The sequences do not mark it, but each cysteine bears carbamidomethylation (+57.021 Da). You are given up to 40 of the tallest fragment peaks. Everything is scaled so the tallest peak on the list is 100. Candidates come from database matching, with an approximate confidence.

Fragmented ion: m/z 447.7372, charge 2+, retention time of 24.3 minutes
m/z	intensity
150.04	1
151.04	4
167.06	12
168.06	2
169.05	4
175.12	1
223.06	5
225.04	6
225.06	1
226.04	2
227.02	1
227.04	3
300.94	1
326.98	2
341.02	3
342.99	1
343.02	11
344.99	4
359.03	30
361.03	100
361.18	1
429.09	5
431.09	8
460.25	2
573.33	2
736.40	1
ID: SAYLVADR
Certainty: 90%
Monoisotopic mass: 893.4607 Da; Cleavages seen: 5 of 7; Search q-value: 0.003; Neutral mass: 893.460 Da; Specificity: one end was not made by the enzyme
Peak identities: 175.12 is y1, 361.18 is y3, 460.25 is y4, 573.33 is y5, 736.40 is y6

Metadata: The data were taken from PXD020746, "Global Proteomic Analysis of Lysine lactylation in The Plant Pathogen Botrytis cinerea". Recorded for this sample: organism: Botrytis cinerea; strain: B05.10; material: mycelium; genotype: wild type; medium: YEPD; extract: anti-lactyllysine enriched tryptic peptides. The proteins had been digested by trypsin. Fragmentation: HCD; instrument: Q Exactive HF.